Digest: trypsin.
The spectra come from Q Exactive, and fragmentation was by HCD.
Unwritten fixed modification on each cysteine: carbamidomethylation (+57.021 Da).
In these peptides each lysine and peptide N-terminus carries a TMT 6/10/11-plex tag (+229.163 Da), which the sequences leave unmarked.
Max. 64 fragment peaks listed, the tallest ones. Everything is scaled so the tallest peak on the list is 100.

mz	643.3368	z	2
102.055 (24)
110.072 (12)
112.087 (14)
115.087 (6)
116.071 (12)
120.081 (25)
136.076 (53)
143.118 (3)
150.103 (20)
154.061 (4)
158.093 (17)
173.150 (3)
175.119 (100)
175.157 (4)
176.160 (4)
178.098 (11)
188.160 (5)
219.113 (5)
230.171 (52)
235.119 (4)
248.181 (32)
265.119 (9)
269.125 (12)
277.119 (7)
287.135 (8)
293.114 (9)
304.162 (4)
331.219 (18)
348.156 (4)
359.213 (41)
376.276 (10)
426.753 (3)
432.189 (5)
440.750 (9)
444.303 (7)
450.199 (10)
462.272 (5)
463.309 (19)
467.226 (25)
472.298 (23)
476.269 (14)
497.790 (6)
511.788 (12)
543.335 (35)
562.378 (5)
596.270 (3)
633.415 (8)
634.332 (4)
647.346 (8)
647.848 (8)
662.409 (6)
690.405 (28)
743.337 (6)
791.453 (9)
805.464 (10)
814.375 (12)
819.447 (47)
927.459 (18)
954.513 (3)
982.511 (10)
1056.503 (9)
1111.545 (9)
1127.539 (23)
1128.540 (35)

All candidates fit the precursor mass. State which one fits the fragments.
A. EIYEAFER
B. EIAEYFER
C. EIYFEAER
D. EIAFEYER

D. Matching b and y ions: 8 for A, 10 for B, 8 for C and 14 for D.

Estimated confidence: very high
Annotated peaks:
mz,ion
175.119,y1
136.076,immonium Y
230.171,intact tag
819.447,b5
359.213,b1
543.335,b3
690.405,b4
120.081,immonium F
467.226,y3
102.055,immonium E
472.298,b2
927.459,y7
331.219,a1
158.093,y1-NH3
112.087,immonium R-NH3
814.375,y6
450.199,y3-NH3
982.511,b6
791.453,a5
1111.545,b7
293.114,internal EY
265.119,internal EY-CO
287.135,y2-NH3
444.303,a2
277.119,internal FE
743.337,y5
662.409,a4
219.113,internal AF
304.162,y2
634.332,prec-H2O++
348.156,internal AFE
596.270,y4
954.513,a6